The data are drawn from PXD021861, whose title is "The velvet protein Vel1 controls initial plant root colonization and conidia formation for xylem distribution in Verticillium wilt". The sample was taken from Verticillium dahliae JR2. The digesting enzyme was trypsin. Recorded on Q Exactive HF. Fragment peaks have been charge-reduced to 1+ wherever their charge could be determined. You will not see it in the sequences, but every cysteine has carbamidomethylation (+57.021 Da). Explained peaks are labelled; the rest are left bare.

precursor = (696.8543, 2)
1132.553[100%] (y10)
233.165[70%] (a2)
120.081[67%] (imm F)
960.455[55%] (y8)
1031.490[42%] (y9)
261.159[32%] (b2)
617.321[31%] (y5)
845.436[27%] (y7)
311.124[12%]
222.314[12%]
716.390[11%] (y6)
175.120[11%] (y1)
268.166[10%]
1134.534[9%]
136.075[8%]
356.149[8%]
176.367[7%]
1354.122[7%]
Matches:
#1 FLTADEVAEIER (high)
PTMs: none
Elemental formula: C61H97N15O22
Calculated mass: 1391.6933 Da
Explained intensity: 86%
Bonds covered: 7 of 11
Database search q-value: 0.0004
Stretches of unproven order: F1-L2, A8-E11